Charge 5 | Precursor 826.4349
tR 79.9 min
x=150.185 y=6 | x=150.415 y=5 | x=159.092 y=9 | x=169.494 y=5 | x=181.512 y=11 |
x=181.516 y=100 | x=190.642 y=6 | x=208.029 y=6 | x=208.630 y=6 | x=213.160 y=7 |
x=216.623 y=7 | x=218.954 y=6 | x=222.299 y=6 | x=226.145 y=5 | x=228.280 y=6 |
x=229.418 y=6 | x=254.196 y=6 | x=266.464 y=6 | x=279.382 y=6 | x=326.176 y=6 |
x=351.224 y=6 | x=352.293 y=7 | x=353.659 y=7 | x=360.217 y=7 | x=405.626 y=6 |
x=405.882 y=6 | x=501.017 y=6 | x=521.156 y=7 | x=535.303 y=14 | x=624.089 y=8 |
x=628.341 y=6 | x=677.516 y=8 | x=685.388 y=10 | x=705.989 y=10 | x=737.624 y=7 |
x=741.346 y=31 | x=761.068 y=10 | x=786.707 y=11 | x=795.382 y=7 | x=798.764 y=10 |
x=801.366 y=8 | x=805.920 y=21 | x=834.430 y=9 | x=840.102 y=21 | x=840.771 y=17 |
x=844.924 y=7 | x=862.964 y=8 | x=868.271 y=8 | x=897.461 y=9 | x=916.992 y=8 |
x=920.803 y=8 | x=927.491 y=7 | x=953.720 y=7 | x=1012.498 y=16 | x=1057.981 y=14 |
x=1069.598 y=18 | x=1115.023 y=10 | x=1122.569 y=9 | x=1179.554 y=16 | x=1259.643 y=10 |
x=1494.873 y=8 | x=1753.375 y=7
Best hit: SRLDLLTAQAWLAGNPPQMVNQIVDLSIATGIPC(cam)AHTR - 0.60; else none of these - 0.40
What each peak is:
741.346  y6
1012.498  y9
840.102  y23+++
920.803  y26+++
1069.598  b10
535.303  b10++
628.341  b11++
159.092  imm W

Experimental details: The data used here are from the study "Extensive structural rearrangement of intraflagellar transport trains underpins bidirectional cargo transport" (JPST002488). Taxon: Chlamydomonas reinhardtii. Experimental condition: strain: CC-4422 (dhc1b-3, mt+); genotype: dhc1b-3 temperature-sensitive dynein-2 heavy chain mutant; material: cilia; treatment: 34 °C for 10 hours, in situ DSSO cross-linking; medium: Tris-acetate-phosphate (TAP); extract: DSSO cross-linked peptides, size exclusion chromatography fraction; fraction: SEC B2. The enzyme used for digestion was trypsin. What were the spectra measured on? Orbitrap Eclipse.